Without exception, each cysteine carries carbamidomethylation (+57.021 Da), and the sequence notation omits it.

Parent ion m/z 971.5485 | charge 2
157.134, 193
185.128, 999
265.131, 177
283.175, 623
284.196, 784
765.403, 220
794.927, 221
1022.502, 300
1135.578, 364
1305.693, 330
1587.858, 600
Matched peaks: 765.403 is y7+, 1022.502 is y10+, 1135.578 is y11+, 1305.693 is y13+, 1587.858 is y16+, 185.128 is b2+, 284.196 is b3+, 157.134 is a2+, 283.175 is int(PGK)
Leading candidate: ALVAPGKGILAADESTSTIK - 90%
Modified residues: none | Formula: C85H148N22O29 | Theoretical neutral mass: 1941.0783 Da | Observed mass: 1941.082 Da

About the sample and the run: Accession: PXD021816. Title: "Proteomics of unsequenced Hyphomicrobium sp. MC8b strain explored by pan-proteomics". Species: Hyphomicrobium sp. MC8b. Experimental condition: strain: MC8b; material: cells; medium: mineral minimal medium; time: exponential phase; genome: PRJEB40967. The proteins had been digested by trypsin. Tandem mass spectra were obtained on Q Exactive HF.